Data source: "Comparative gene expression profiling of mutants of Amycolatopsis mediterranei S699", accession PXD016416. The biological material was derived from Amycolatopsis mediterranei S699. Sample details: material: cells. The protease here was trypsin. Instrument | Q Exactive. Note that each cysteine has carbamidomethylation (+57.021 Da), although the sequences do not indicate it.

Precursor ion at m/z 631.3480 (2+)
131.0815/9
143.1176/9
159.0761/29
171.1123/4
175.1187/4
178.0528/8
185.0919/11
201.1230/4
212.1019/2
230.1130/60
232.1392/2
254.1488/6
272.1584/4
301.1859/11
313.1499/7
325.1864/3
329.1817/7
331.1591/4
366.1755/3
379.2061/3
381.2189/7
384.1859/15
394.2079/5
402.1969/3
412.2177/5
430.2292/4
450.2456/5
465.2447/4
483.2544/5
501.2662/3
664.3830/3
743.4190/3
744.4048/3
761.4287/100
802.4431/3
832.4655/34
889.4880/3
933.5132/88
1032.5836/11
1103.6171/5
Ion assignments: 175.1187 is y1 +R, 232.1392 is y2 +G, 379.2061 is y3 +F, 450.2456 is y4 +A, 664.3830 is y6 +TL, 761.4287 is y7 +P, 381.2189 is y7(2+), 832.4655 is y8 +A, 933.5132 is y9 +T, 1032.5836 is y10 +V, 1103.6171 is y11 +A, 159.0761 is b2 +SA, 230.1130 is b3 +A, 329.1817 is b4 +V, 430.2292 is b5 +T, 501.2662 is b6 +A, 743.4190 is y7-H2O, 744.4048 is y7-NH3, 212.1019 is b3-H2O, 412.2177 is b5-H2O, 483.2544 is b6-H2O, 131.0815 is a2, 301.1859 is a4, 143.1176 is internal AV-CO, 171.1123 is internal AV, 201.1230 is internal VT, 254.1488 is internal AVT-H2O, 272.1584 is internal AVT
First choice: SAAVTAPTLAFGR
How sure: near certain
Calculated mass: 1260.6826 Da
Mass error: -0.9 ppm
Bond coverage: 10 of 12
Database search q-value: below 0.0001
Source protein: PTS system, fructose-specific IIA component (RAM_22915, A0A9R0U9V6)
Order taken from the database: S1-A2, T8-L9